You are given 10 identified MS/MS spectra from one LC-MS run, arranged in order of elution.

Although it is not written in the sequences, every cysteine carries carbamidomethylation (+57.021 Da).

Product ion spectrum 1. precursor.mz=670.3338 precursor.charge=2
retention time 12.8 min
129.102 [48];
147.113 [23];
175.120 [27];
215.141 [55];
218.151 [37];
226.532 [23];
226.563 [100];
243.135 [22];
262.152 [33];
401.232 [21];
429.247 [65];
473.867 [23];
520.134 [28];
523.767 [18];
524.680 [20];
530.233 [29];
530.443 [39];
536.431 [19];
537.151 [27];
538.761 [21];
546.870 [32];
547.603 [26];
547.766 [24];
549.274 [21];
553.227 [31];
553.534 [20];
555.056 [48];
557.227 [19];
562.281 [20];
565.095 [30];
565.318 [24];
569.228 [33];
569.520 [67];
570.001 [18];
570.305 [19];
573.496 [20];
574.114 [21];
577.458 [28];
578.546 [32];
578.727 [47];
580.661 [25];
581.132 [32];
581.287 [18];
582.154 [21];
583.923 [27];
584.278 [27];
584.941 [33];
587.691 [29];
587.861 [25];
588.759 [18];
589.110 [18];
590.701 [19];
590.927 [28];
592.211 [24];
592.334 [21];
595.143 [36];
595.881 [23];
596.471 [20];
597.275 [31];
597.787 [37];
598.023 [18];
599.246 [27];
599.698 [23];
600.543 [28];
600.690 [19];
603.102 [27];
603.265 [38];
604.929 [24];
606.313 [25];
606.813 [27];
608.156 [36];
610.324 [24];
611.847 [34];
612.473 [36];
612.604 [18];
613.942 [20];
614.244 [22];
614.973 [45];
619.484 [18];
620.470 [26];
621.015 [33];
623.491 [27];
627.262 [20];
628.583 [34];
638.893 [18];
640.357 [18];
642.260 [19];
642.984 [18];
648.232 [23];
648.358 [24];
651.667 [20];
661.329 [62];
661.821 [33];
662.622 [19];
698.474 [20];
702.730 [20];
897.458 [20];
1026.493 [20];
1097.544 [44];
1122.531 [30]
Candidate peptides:
- ELAEQEREHAK, 0.98
Calculated monoisotopic mass: 1338.6528 Da; Mass error: +0.2 ppm; Taxon: Fervidobacterium pennivorans; Precursor neutral mass: 1338.653 Da
Annotation:
prec-H2O++	661.329
a2	215.141
y1-H2O	129.102
y9	1097.544
y2	218.151
prec-NH3++	661.821
b10++	597.275
b9	1122.531
y1	147.113
b2	243.135
y9++	549.274
y8	1026.493
y7	897.458
y5	640.357

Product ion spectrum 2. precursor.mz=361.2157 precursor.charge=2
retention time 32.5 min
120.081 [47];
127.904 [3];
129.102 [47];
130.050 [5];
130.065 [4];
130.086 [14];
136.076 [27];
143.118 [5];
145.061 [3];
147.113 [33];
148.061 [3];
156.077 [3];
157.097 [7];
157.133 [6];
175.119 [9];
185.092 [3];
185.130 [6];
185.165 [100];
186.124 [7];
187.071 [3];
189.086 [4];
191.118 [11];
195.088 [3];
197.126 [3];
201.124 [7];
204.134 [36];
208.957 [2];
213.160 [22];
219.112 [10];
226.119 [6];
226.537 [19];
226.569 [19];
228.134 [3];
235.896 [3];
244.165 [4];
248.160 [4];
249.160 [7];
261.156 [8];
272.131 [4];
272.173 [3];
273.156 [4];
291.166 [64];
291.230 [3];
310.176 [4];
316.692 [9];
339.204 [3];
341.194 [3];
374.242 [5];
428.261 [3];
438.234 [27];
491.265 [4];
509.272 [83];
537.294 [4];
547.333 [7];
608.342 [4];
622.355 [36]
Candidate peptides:
- VLAFSGK, 0.99
Calculated monoisotopic mass: 720.4170 Da; Mass error: -0.2 ppm; Taxon: Fervidobacterium pennivorans; Precursor neutral mass: 720.417 Da
Annotation:
a2	185.165
y5	509.272
y3	291.166
y1-H2O	129.102
imm. F	120.081
y2	204.134
y6	622.355
y1	147.113
y4	438.234
b2	213.160
y1-NH3	130.086
internal-AF-CO	191.118
internal-AF	219.112
y2-H2O	186.124
internal-LA-CO	157.133
internal-LA	185.130
y3-H2O	273.156
y5-H2O	491.265
internal-SG	145.061

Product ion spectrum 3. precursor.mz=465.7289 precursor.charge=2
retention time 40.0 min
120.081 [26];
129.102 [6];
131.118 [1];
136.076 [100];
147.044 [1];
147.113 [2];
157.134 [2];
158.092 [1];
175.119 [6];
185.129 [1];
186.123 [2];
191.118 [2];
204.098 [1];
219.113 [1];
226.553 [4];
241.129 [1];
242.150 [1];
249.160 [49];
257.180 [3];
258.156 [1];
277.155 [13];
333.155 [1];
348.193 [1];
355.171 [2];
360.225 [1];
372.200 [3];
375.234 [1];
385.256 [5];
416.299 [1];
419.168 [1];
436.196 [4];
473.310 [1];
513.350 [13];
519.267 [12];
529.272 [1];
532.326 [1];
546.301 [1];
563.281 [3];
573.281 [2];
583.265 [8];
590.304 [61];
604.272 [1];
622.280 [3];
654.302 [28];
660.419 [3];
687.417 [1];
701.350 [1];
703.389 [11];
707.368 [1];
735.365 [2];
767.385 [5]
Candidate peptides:
- YLAFNM(+15.99)R, 0.99
Calculated monoisotopic mass: 929.4429 Da; Mass error: +0.3 ppm; Taxon: Fervidobacterium pennivorans; Precursor neutral mass: 929.443 Da
Annotation:
imm. Y	136.076
y5-CH4SO	590.304
a2	249.160
y5	654.302
imm. F	120.081
b2	277.155
y4-CH4SO	519.267
y6-CH4SO	703.389
y4	583.265
y1	175.119
y6	767.385
y3	436.196
y3-CH4SO	372.200
internal-AF-CO	191.118
internal-LA-CO	157.134
internal-LA	185.129
y1-NH3	158.092
internal-AF	219.113
b3	348.193
y2-CH4SO	258.156
internal-AFN	333.155
y3-NH3	419.168
Probable second peptide in the scan: DGGKTYIFPIRK/3 at m/z 465.60, with y1 147.113, y3 416.299, y4 513.350, b6 622.280, y5 660.419, b7 735.365

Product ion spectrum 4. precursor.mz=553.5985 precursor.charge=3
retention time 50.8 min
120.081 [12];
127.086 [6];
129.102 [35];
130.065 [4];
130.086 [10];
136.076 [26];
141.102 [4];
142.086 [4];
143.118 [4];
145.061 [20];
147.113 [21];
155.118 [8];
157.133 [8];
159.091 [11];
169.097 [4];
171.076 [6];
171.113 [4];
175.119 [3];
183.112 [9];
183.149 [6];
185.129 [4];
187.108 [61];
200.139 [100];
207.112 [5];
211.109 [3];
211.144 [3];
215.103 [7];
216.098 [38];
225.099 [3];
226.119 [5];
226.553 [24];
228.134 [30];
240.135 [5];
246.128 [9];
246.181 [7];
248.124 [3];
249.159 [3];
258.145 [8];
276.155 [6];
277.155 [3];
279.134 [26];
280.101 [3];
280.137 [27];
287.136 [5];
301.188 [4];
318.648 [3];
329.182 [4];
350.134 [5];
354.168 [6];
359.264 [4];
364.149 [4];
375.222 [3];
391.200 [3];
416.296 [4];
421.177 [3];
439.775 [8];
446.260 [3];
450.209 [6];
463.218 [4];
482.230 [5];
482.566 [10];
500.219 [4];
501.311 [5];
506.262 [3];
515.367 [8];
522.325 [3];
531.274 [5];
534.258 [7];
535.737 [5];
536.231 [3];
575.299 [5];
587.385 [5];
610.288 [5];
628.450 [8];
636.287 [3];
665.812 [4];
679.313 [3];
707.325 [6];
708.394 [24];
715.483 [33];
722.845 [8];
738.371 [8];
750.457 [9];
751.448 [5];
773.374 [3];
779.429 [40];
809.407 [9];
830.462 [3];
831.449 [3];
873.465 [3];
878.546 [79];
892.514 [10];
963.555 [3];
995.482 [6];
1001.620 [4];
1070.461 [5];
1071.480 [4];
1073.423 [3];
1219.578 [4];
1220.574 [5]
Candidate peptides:
- DVPQSHWAYEAVEK, 0.99
Calculated monoisotopic mass: 1657.7736 Da; Mass error: +0.0 ppm; Taxon: Fervidobacterium pennivorans; Precursor neutral mass: 1657.774 Da
Annotation:
a2	187.108
y1-H2O	129.102
imm. Y	136.076
y1	147.113
imm. W	159.091
y1-NH3	130.086
y12+++ M+1	482.566
y7	809.407
y2-H2O	258.145
y12++	722.845
y6	738.371
b2	215.103
y8	995.482
y2	276.155
internal-PQSH	450.209
internal-PQSHWA	707.325
y12+++	482.230
y5	575.299
y10++	610.288
y10 M+1	1220.574
y10	1219.578
internal-YEAV	463.218
y11-NH3++	665.812
internal-AYE	364.149
internal-PQSHW	636.287
y3	375.222
y4	446.260
Probable second peptide in the scan: NIYSLVIRK/2 at m/z 553.34, with b2 228.134, b3 391.200, y3 416.296, y4 515.367, y5 628.450, y6 715.483, y7 878.546

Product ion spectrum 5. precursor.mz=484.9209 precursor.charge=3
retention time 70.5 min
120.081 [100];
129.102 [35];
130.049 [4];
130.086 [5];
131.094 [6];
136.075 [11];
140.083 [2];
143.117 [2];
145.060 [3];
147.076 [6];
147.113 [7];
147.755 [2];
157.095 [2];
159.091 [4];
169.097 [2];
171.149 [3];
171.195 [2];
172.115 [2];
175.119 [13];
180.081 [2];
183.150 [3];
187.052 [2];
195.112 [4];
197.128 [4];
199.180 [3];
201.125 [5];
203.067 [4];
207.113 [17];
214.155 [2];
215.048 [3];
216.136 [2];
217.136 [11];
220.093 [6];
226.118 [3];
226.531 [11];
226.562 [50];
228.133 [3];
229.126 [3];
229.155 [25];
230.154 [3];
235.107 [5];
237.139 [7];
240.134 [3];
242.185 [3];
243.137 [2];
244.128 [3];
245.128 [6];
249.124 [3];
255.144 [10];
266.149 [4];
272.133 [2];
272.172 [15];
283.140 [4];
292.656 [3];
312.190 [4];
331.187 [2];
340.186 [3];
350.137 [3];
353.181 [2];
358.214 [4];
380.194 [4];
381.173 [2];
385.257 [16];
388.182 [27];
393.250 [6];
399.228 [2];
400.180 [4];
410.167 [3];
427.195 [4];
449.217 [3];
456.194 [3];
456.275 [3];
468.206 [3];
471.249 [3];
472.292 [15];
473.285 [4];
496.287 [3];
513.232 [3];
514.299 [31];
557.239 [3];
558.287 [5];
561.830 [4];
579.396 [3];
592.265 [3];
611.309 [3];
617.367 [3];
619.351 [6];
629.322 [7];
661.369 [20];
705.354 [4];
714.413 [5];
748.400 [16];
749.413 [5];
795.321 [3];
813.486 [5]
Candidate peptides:
- NKDISFSFELPR, 0.98
Calculated monoisotopic mass: 1451.7409 Da; Mass error: -0.0 ppm; Taxon: Fervidobacterium pennivorans; Precursor neutral mass: 1451.741 Da
Annotation:
imm. F	120.081
y4	514.299
b7-NH3++	388.182
y5	661.369
y3	385.257
y6	748.400
y2	272.172
y1	175.119
y2-NH3	255.144
b5	558.287
b6	705.354
y4-H2O	496.287
b2-NH3	226.118
internal-ELP	340.186
b6++	353.181
y5++	331.187

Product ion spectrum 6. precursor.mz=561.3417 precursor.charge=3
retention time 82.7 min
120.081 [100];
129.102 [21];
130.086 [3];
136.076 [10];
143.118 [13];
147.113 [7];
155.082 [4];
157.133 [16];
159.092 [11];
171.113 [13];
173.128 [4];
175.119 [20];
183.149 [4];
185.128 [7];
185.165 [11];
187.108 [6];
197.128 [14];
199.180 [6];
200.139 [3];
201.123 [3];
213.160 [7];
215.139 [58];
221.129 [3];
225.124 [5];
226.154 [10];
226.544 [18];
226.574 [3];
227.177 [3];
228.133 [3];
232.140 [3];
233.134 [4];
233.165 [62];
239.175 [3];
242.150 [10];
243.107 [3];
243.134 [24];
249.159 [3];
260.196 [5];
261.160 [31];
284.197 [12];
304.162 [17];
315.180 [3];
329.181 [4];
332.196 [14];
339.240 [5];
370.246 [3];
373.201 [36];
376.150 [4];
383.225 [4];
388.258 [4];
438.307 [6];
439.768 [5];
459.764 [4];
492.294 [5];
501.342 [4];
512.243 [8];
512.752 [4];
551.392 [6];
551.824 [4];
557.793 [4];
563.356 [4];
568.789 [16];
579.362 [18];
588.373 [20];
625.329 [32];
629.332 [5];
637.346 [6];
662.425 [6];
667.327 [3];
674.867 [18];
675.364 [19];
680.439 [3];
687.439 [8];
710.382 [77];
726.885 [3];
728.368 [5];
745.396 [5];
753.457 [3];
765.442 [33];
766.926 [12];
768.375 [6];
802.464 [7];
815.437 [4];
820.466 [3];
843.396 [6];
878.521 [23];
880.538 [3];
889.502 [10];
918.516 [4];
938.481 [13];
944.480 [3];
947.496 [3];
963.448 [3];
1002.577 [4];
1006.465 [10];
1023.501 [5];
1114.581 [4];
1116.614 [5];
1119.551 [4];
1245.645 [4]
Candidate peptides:
- ELPKIVLSDVSLQLK, 0.99
Calculated monoisotopic mass: 1681.0026 Da; Mass error: +0.4 ppm; Taxon: Fervidobacterium pennivorans; Precursor neutral mass: 1681.003 Da
Annotation:
a2	215.139
b2	243.134
y1-H2O	129.102
y5	588.373
y8	889.502
y6	687.439
y7	802.464
y1	147.113
b6-H2O	662.425
b2-H2O	225.124
y2	260.196
y9	1002.577
y4	501.342
b5-H2O	563.356
y3	388.258
b6	680.439
y1-NH3	130.086
y3-H2O	370.246
b8	880.538
Probable second peptide in the scan: VLQNLGIEWHFIGR/3 at m/z 561.31, with y1 175.119, b2 213.160, y2 232.140, y4 492.294, y6 815.437, y7 944.480, y9 1114.581

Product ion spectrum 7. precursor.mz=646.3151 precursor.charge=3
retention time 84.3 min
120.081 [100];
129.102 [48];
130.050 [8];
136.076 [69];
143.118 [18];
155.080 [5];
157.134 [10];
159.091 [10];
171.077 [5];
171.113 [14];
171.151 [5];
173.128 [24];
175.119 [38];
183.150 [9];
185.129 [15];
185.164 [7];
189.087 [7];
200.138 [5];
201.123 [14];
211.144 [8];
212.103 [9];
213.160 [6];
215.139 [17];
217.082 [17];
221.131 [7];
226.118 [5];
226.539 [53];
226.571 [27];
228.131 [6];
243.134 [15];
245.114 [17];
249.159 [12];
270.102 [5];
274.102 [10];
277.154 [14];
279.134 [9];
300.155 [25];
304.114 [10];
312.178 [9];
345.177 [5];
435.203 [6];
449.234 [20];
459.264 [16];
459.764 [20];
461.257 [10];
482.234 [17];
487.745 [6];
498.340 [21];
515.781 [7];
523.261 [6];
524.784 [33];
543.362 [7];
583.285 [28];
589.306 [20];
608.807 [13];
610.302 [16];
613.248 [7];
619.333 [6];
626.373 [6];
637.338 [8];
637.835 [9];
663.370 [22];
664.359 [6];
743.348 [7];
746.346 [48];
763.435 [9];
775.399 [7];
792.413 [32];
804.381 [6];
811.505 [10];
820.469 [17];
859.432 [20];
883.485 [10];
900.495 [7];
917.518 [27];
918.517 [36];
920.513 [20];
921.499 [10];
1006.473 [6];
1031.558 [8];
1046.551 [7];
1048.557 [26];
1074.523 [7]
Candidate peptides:
- SLENEGLSTFIYTGSYR, 0.99
Calculated monoisotopic mass: 1935.9214 Da; Mass error: +1.1 ppm; Taxon: Fervidobacterium pennivorans; Precursor neutral mass: 1935.923 Da
Annotation:
imm. F	120.081
imm. Y	136.076
y6	746.346
y1	175.119
y5	583.285
internal-EGL	300.155
a2	173.128
y7	859.432
y4	482.234
b2	201.123
b6-NH3	613.248
b7	743.348
y14++	804.381

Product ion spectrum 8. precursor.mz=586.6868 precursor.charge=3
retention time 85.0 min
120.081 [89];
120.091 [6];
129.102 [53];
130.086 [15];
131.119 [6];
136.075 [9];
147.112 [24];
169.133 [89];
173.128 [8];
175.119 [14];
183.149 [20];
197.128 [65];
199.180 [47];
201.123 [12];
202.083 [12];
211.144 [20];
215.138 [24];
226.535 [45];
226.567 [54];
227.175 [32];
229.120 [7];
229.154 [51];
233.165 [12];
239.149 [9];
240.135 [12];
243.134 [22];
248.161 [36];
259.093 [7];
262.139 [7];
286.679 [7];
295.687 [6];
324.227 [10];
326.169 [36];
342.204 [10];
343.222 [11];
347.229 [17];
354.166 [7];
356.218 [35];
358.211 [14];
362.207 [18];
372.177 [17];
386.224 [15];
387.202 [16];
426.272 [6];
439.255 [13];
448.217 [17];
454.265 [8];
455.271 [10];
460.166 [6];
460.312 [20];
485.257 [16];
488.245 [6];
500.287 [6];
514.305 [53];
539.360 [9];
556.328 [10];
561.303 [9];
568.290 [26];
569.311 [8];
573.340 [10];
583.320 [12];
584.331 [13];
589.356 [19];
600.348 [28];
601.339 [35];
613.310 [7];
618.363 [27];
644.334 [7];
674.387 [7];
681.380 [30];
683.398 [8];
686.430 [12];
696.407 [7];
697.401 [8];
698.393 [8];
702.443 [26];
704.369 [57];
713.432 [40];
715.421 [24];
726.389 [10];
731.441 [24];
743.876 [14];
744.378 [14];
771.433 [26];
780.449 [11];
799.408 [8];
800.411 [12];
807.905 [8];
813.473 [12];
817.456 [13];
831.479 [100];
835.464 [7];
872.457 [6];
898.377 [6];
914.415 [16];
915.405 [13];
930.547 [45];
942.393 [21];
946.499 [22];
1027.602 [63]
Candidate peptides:
- QKTIFIPVELELVTK, 0.99
Calculated monoisotopic mass: 1757.0339 Da; Mass error: +2.7 ppm; Taxon: Fervidobacterium pennivorans; Precursor neutral mass: 1757.039 Da
Annotation:
y7	831.479
b2-H2O++	120.081
y9	1027.602
y9++	514.305
y1-H2O	129.102
y8	930.547
b6-H2O	713.432
internal-PVE	326.169
y2	248.161
b5-NH3	601.339
internal-LEL	356.218
internal-PVELEL	681.380
b5-H2O	600.348
b5	618.363
y6	702.443
y1	147.112
b6	731.441
y4	460.312
y5	589.356
internal-TIF	362.207
internal-ELE	372.177
y3	347.229
internal-ELEL	485.257
y1-NH3	130.086
b3	358.211
internal-IPVE	439.255
b2-NH3	240.135
y7-H2O	813.473
internal-VEL	342.204
b2-H2O	239.149
b12-H2O++	697.401
b4-NH3	454.265
internal-ELE-H2O	354.166
Probable second peptide in the scan: SNEEIKVALPLIWDK/3 at m/z 585.66, with b2 202.083, y2 262.139, y3 448.217, b4 460.166, y4 561.303, y5 674.387, b7 800.411

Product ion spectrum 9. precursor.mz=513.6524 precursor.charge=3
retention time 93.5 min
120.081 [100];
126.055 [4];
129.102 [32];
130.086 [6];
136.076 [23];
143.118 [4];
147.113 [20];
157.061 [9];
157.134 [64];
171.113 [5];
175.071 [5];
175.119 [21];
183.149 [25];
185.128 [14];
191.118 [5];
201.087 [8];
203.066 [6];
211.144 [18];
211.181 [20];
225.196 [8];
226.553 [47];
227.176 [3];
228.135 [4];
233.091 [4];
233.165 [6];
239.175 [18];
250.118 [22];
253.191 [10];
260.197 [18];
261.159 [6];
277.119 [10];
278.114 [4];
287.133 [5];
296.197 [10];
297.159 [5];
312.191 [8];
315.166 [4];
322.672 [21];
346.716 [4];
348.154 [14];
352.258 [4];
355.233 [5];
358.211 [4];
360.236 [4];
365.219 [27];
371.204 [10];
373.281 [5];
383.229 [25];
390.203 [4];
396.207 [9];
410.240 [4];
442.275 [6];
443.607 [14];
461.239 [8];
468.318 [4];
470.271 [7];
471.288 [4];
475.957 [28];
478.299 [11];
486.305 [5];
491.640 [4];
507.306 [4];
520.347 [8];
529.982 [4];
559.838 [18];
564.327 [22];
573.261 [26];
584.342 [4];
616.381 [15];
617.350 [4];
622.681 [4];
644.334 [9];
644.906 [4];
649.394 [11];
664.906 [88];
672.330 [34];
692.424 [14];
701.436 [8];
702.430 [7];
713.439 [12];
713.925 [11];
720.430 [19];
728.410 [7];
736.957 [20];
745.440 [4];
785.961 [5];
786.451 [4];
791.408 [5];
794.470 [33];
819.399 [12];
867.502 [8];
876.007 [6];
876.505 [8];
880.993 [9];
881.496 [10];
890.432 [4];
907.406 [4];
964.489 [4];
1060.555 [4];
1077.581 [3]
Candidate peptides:
- IPPLFLISEVVRR, 0.99
Calculated monoisotopic mass: 1537.9344 Da; Mass error: +0.6 ppm; Taxon: Fervidobacterium pennivorans; Precursor neutral mass: 1537.935 Da
Annotation:
imm. F	120.081
y11++	664.906
y12+++	475.957
a2	183.149
y1	175.119
y9++	559.838
b2	211.144
y10++	616.381
y11+++	443.607
y12++	713.439
y6-NH3	728.410
y8++	486.305
internal-PLF	358.211
Probable second peptide in the scan: SDVRDVFAEFIIK/3 at m/z 513.61, with y1 147.113, b2 203.066, y2 260.197, y3 373.281, y4 520.347, b5 573.261, y5 649.394, b6 672.330, y6 720.430, b7 819.399, y7 867.502, b8 890.432

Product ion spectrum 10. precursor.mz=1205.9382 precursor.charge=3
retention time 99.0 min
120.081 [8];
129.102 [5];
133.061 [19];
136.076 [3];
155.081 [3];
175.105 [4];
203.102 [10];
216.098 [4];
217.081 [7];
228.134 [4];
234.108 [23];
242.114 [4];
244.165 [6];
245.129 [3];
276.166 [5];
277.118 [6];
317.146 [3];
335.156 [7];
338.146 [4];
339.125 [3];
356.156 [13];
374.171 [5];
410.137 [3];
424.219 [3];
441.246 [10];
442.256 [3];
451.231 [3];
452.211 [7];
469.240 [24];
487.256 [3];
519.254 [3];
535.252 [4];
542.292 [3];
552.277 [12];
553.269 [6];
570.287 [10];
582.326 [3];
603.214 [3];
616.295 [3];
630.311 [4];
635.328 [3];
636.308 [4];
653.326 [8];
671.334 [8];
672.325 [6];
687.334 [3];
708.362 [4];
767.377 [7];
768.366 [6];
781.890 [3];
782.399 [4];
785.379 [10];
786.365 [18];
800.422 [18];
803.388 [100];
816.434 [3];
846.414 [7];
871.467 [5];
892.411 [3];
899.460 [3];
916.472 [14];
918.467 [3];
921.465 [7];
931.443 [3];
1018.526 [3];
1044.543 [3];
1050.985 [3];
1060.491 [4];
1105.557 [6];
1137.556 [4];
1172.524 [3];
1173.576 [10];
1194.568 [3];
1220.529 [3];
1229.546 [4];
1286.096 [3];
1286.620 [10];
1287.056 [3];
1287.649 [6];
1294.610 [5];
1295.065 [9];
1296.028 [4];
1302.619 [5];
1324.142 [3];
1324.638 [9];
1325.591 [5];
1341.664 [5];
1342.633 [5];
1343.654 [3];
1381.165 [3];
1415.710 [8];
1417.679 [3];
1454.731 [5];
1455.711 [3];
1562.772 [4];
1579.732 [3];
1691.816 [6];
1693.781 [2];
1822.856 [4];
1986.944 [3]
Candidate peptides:
- ILLDAHMDEVGFIVTNINEDGTLSFAPVGGVDTR, 0.90
Calculated monoisotopic mass: 3614.7927 Da; Mass error: +0.0 ppm; Taxon: Fervidobacterium pennivorans; Precursor neutral mass: 3614.793 Da
Annotation:
y8	800.422
imm. F	120.081
b12++	671.334
y11	1105.557
y9	871.467
b13	1454.731
y2	276.166
b12	1341.664
y3-NH3	374.171
b10	1137.556
y10	1018.526
b11	1194.568

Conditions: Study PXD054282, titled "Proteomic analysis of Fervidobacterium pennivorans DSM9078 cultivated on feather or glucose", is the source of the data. The biological source of the sample is Fervidobacterium pennivorans DSM 9078. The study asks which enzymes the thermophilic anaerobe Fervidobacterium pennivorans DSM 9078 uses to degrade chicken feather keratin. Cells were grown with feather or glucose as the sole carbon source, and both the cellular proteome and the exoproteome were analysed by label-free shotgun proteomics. Experimental condition: strain: DSM 9078; genome: CP003260. Proteolytic enzyme: trypsin. Instrument: Orbitrap Exploris 480.